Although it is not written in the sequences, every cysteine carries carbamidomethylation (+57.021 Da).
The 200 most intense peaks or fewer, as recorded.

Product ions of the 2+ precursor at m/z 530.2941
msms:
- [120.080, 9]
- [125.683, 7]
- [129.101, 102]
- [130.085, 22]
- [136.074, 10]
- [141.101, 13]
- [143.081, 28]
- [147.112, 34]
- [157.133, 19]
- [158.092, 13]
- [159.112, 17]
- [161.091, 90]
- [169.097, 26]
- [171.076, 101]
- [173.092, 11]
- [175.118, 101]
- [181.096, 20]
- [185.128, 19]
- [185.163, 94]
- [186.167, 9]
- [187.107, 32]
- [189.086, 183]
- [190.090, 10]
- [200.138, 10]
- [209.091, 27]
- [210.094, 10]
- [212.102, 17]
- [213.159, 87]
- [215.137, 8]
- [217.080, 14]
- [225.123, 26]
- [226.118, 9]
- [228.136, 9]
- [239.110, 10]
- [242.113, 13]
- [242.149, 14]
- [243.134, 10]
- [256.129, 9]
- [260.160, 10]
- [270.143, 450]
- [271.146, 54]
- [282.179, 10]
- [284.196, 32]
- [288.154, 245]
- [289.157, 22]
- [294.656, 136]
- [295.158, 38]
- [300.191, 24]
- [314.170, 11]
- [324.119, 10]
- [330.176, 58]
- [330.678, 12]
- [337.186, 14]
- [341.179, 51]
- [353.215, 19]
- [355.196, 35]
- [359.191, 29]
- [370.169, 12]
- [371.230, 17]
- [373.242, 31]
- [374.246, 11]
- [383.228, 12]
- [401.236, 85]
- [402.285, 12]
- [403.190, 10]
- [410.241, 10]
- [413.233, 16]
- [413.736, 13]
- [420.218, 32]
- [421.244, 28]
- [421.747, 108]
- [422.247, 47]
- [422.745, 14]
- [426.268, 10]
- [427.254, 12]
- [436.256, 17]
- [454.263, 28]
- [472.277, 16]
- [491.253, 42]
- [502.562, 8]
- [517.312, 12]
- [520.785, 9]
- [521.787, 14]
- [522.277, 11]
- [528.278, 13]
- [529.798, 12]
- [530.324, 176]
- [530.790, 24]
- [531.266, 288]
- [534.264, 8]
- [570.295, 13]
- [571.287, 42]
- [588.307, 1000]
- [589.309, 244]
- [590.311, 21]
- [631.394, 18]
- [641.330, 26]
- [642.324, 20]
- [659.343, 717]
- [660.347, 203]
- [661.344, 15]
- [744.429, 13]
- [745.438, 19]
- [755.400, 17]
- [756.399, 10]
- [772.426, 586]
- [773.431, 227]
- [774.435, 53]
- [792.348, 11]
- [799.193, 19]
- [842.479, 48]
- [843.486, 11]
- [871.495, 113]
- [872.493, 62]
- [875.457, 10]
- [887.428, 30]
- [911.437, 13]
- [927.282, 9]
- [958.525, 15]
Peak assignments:
175.118  y1 +R
420.218  y4 +SGT
491.253  y5 +A
588.307  y6 +P
294.656  y6²⁺
659.343  y7 +A
330.176  y7²⁺
772.426  y8 +I
871.495  y9 +V
958.525  y10 +S
189.086  b2 +TS
288.154  b3 +V
401.236  b4 +I
472.277  b5 +A
158.092  y1-NH3
403.190  y4-NH3
570.295  y6-H2O
641.330  y7-H2O
755.400  y8-NH3
171.076  b2-H2O
270.143  b3-H2O
383.228  b4-H2O
454.263  b5-H2O
161.091  a2
260.160  a3
373.242  a4
141.101  int. AP-CO
157.133  int. IA-CO
159.112  int. SV-CO
169.097  int. AP
185.128  int. IA
185.163  int. VI-CO
187.107  int. SV
213.159  int. VI
256.129  int. PAS
282.179  int. IAP
284.196  int. VIA
300.191  int. SVI
353.215  int. IAPA
371.230  int. SVIA
186.167  int. VI-CO isotope
190.090  b2 isotope
271.146  b3-H2O isotope
289.157  b3 isotope
295.158  y6²⁺ isotope
330.678  y7²⁺ isotope
374.246  a4 isotope
589.309  y6 isotope
590.311  y6 2nd isotope
660.347  y7 isotope
756.399  y8-NH3 isotope
773.431  y8 isotope
774.435  y8 2nd isotope
872.493  y9 isotope
Ranking:
- TSVIAPASGTR (prob. 99%)
Chemical formula: C44H78N14O16
Theoretical neutral mass: 1058.5720 Da
Share of listed intensity explained: 76%
Cleavages seen: 8 of 10
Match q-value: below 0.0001
Protein: TPX2 domain-containing protein (tpxl-1, G5EDE7)
Residues: 166-176
Organism: Caenorhabditis elegans
Measured neutral mass: 1058.574 Da
Residues whose order the peaks leave open: S8-T10

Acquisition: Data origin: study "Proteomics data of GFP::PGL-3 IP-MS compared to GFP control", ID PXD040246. The material is from Caenorhabditis elegans. The sample: material: embryos; treatment: heat stress (26 °C); extract: GFP-Trap immunoprecipitation. Protein cleavage by trypsin. Note that the data were acquired on Orbitrap Exploris 480 with HCD fragmentation.